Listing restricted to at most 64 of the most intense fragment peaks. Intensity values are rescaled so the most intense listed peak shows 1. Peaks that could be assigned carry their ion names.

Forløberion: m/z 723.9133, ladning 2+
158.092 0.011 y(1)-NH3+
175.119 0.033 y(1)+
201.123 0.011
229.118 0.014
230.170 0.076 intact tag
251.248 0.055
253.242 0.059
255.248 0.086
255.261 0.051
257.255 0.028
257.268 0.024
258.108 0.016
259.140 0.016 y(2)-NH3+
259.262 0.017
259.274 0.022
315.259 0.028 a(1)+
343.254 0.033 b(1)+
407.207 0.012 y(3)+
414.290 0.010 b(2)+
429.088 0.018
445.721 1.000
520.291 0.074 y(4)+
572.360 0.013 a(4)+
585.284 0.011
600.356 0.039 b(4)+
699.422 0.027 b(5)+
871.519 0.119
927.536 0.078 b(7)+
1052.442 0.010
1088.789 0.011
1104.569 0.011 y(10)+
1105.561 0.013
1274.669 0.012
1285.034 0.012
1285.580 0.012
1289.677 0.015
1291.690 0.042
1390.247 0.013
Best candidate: (+229.16)-LAGEVLDIMTR, firm
Modifications: a TMT 6/10/11-plex tag on the N-terminus | Elemental formula: C60[13C]4H112N15[15N]O19S | Mass error: +0.4 ppm | Explained intensity: 22% | Cleavages seen: 7 of 10 | Measured neutral mass: 1445.812 Da | Order taken from the database: G3-E4, L6-D7, M9-T10

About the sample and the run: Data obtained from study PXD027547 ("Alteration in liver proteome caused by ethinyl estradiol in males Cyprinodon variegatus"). Species: Cyprinodon variegatus. Sample details: run type: fraction series; material: liver; sex: male; TMT mix: 5 ethinyl estradiol 100 ng/L pools and 5 solvent control (DMSO) pools; time: 7 days exposure. The enzyme used for digestion was trypsin. MS used: LTQ Orbitrap Elite.